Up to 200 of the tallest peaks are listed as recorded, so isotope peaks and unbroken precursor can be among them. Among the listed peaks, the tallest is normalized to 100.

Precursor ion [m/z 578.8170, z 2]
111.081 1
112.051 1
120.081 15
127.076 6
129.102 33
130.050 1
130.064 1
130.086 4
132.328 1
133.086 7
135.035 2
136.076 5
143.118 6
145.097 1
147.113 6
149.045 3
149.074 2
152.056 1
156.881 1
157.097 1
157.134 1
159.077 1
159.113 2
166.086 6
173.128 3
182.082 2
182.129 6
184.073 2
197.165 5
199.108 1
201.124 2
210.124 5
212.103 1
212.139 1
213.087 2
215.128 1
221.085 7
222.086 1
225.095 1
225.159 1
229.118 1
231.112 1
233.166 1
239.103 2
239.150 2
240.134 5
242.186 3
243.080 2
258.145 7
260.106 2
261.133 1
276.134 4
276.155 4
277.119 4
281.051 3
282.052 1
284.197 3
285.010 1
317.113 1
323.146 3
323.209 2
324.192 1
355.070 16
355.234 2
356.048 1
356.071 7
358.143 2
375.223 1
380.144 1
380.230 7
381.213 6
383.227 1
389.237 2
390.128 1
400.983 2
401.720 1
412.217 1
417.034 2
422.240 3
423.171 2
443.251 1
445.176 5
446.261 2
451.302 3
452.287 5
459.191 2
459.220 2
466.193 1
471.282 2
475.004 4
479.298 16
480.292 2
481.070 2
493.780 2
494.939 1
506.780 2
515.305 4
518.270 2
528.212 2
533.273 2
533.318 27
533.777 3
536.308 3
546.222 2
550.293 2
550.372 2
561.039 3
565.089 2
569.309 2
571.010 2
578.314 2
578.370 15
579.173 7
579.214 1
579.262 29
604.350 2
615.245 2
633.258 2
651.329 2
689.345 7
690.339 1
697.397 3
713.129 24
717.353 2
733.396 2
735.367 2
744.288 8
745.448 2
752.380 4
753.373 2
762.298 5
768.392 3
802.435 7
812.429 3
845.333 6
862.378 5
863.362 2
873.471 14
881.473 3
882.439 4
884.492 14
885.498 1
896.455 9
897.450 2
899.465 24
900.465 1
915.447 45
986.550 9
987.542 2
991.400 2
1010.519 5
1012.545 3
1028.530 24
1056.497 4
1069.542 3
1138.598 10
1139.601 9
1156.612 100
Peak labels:
147.113  y1 +K
276.155  y2 +E
389.237  y3 +I
536.308  y4 +F
651.329  y5 +D
752.380  y6 +T
915.447  y7 +Y
1028.530  y8 +I
242.186  b2 +KI
768.392  b6
881.473  b7 +I
1010.519  b8 +E
129.102  y1-H2O
130.086  y1-NH3
258.145  y2-H2O
225.159  b2-NH3
120.081  imm(F)
136.076  imm(Y)
First choice: KIYTDFIEK (99%)
Modified residues: none
Calculated mass: 1155.6176 Da
Mass error: +1.6 ppm
Bonds covered: 8 of 8
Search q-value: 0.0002
Source protein: Regulator of G-protein signaling 2 (RGS2, P41220)
Position in protein: 134-142
Species: Homo sapiens
Observed mass: 1155.619 Da
Residues whose order the peaks leave open: none

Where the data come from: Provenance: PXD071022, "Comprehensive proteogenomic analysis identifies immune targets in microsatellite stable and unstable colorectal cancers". Biological source: Homo sapiens. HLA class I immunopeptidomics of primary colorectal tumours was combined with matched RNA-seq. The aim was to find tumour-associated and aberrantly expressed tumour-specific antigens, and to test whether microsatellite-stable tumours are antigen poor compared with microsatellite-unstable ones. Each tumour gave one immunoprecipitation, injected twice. Sample details: material: primary tumor tissue (colon); clinical group: gastrointestinal stromal tumor; extract: HLA class I peptides (W6/32 immunoprecipitation). Undigested sample; no protease applied. Tandem mass spectra were obtained on Orbitrap Ascend.